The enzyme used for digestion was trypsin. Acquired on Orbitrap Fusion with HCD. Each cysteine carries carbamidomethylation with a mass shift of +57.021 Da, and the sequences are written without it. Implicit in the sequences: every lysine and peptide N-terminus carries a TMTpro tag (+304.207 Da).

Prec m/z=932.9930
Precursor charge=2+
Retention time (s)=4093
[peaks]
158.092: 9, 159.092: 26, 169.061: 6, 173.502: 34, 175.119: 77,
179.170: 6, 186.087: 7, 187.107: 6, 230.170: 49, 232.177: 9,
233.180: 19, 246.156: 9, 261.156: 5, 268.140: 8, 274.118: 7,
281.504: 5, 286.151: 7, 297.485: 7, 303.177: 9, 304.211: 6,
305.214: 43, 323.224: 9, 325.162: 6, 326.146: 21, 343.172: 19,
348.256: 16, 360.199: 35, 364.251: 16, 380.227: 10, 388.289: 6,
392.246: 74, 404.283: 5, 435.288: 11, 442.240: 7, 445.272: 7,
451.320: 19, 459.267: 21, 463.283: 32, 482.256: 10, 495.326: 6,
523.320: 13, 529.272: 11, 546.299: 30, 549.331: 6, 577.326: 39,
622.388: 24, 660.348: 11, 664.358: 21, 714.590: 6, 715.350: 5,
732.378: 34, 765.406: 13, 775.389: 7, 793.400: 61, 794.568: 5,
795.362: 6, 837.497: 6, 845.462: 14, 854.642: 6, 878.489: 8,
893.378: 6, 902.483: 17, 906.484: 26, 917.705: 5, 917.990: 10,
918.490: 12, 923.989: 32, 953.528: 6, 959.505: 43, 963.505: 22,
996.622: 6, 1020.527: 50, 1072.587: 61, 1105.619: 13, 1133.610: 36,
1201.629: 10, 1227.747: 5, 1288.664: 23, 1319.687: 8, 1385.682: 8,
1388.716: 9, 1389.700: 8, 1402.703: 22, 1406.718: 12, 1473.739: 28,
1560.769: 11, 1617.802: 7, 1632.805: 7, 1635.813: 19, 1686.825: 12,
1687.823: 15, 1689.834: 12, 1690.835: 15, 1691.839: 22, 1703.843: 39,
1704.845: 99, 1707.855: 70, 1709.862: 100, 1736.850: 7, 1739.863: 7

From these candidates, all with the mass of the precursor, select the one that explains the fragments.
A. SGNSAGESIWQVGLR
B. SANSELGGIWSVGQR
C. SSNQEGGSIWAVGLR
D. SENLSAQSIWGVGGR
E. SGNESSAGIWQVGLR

B
b and y ions that find a matching peak: 3 for A, 25 for B, 3 for C, 5 for D and 3 for E.

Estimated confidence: near certain
Annotation:
158.092 y1-17
159.092 Imm-W
175.119 y1
186.087 internal AN
187.107 internal SV
274.118 internal WS
286.151 y2-17
303.177 y2
305.214 intact tag
343.172 y3-17
360.199 y3
364.251 a1
392.246 b1
435.288 a2
442.240 y4-17
445.272 b2-18
459.267 y4
463.283 b2
529.272 y5-17
546.299 y5
549.331 a3
577.326 b3
664.358 b4
715.350 y6-17
732.378 y6
765.406 a5
775.389 b5-18
793.400 b5
845.462 y7
878.489 a6
902.483 y8
906.484 b6
923.989 precursor-18^2+
959.505 y9
963.505 b7
1020.527 b8
1072.587 y10
1105.619 a9
1133.610 b9
1201.629 y11
1288.664 y12
1319.687 b10
1385.682 y13-17
1388.716 b11-18
1389.700 b11-17
1402.703 y13
1406.718 b11
1473.739 y14